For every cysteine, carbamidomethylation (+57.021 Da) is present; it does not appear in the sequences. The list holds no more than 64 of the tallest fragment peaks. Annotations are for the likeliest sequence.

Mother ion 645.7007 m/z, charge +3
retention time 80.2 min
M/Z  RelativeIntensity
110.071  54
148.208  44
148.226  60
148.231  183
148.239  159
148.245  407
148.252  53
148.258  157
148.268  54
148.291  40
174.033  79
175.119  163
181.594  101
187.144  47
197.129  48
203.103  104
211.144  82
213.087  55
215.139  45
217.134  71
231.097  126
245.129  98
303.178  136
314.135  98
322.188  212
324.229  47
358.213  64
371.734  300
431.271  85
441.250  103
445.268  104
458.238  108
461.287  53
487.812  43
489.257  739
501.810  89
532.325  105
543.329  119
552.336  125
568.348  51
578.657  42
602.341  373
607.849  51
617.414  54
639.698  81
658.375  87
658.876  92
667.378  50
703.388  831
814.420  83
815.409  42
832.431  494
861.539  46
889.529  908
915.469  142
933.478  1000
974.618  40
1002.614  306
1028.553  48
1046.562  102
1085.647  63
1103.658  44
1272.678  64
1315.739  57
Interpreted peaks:
y(1) +R 175.119
y(2) +Q 303.178
y(3) +W 489.257
y(3)++ 245.129
y(4) +I 602.341
y(5) +T 703.388
y(6) +E 832.431
y(7) +T 933.478
y(8) +I 1046.562
b(3) +LAH 322.188
b(5) +PI 532.325
b(7)++ +IP 371.734
b(8) +F 889.529
b(8)++ 445.268
b(9) +I 1002.614
b(9)++ 501.810
b(10) +T 1103.658
b(10)++ 552.336
b(12)++ +ET 667.378
y(6)-H2O 814.420
y(6)-NH3 815.409
y(7)-H2O 915.469
y(7)-H2O++ 458.238
y(8)-H2O 1028.553
y(10)-H2O 1272.678
b(10)-H2O 1085.647
b(10)-H2O++ 543.329
b(11)-H2O++ 607.849
b(12)-H2O 1315.739
b(12)-H2O++ 658.375
a(8) 861.539
a(9) 974.618
precursor-H2O+++ 639.698
int(IT-CO) 187.144
int(IT-H2O) 197.129
int(TE-CO) 203.103
int(PI) 211.144
int(TE-H2O) 213.087
int(IT) 215.139
int(TE) 231.097
int(PII) 324.229
int(IPF) 358.213
int(HPII) 461.287
int(PIIPF) 568.348
imm(H) 110.071
b(12)-H2O++ isotope 658.876
Sequence: LAHPIIPFITETIWQR
ID confidence: confident
Other contenders: none in contention
Formula: C93H143N23O22
Calculated monoisotopic mass: 1934.0778 Da

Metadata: The proteins were cleaved with trypsin. These spectra were measured on Orbitrap Eclipse.